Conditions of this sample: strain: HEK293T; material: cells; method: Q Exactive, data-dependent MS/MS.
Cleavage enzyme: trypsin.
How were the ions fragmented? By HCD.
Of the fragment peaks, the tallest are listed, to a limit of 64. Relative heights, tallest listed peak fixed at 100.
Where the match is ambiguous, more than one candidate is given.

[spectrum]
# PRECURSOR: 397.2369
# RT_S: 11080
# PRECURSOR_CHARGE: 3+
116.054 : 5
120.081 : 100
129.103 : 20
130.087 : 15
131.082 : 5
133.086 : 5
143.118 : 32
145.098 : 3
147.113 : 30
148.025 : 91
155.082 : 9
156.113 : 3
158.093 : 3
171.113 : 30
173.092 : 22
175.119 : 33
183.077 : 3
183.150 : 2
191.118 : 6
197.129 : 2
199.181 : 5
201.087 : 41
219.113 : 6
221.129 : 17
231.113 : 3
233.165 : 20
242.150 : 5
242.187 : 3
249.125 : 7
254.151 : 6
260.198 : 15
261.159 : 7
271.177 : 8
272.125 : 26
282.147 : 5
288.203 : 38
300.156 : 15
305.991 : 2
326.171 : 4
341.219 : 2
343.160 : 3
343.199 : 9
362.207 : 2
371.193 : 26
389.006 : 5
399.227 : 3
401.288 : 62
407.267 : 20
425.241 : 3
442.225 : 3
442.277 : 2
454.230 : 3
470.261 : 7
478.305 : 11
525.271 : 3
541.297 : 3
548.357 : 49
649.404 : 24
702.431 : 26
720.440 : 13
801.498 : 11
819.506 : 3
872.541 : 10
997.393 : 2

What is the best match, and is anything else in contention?
VAEAVATFLIR (prob. 0.99)

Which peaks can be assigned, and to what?
120.08 immonium F, 143.12 a(2), 145.10 internal AT-CO, 155.08 internal AT-H2O, 158.09 y(1)-NH3, 171.11 b(2), 173.09 internal AT, 175.12 y(1), 183.08 internal AE-H2O, 201.09 internal AE, 221.13 internal TF-CO, 231.11 internal TF-H2O, 233.17 internal FL-CO, 242.15 internal AVA, 249.13 internal TF, 261.16 internal FL, 271.18 y(2)-NH3, 272.13 internal AEA, 282.15 b(3)-H2O, 288.20 y(2), 300.16 b(3), 343.20 a(4), 362.21 internal TFL, 371.19 b(4), 401.29 y(3), 470.26 b(5), 541.30 b(6), 548.36 y(4), 649.40 y(5), 702.43 y(6)-H2O, 720.44 y(6), 801.50 y(7)-H2O, 819.51 y(7), 872.54 y(8)-H2O

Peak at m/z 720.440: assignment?
mz=720.440; ion=y(6); description=the last 6 residues (ATFLIR), charge 1+